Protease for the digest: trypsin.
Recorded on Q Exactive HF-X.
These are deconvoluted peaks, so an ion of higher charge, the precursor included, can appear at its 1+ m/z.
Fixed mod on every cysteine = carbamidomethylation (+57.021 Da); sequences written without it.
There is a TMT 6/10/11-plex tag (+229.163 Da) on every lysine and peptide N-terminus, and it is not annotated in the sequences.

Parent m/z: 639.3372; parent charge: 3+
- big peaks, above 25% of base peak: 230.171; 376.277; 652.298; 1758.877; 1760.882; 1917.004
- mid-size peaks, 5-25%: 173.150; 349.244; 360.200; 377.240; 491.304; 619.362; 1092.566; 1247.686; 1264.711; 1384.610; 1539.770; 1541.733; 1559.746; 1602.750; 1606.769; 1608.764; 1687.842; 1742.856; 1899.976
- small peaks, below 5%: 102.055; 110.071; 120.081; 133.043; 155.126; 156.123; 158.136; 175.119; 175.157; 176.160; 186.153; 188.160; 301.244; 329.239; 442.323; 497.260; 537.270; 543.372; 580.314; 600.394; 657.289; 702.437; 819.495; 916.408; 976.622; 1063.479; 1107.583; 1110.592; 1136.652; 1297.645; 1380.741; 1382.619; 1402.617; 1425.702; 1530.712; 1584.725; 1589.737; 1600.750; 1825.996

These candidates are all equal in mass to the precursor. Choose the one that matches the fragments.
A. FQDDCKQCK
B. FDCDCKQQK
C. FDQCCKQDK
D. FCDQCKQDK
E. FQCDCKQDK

Selected: D, FCDQCKQDK.

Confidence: near certain
Matched peaks:
imm(F): 120.081
imm(C(cam)): 133.043
intact tag: 230.171
a(1): 349.244
y(1): 376.277
b(1): 377.240
y(2): 491.304
b(2): 537.270
y(3): 619.362
b(3): 652.298
y(4): 976.622
y(5): 1136.652
y(6)-NH3: 1247.686
y(6): 1264.711
b(6): 1297.645
b(7): 1425.702
y(8): 1539.770